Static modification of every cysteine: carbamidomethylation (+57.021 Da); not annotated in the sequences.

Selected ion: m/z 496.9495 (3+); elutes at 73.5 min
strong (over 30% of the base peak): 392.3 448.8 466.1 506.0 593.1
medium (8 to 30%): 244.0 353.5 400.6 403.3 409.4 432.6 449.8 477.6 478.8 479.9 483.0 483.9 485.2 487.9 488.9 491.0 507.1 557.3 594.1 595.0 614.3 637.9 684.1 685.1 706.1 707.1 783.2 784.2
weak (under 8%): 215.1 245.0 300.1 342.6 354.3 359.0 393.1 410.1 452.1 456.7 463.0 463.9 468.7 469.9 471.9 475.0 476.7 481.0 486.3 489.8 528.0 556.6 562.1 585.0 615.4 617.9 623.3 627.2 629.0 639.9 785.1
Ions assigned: 448.8 -> b9++; 593.1 -> y5; 506.0 -> y4; 392.3 -> b8++; 783.2 -> b8; 684.1 -> b7; 594.1 -> y5 isotope; 706.1 -> y6; 491.0 -> parent-H2O+++; 403.3 -> y7++; 244.0 -> y2; 353.5 -> y6++; 685.1 -> b7 isotope; 784.2 -> b8 isotope; 614.3 -> b12-H2O++; 707.1 -> y6 isotope; 507.1 -> y4 isotope; 637.9 -> y12++; 359.0 -> y3; 528.0 -> b5; 585.0 -> b6; 215.1 -> b2
Rank 1: ITEIAGVVLSFDPK
Probability correct: 99%
Monoisotopic mass: 1487.8235 Da; Matched intensity: 56%; Cleavages seen: 9 of 13; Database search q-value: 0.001; Order not shown by the fragments: I1-T2, E3-A5, P13-K14

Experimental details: The proteins were cleaved with trypsin. Frag. method: CID. The fragment scans are low resolution (about ±0.5 m/z).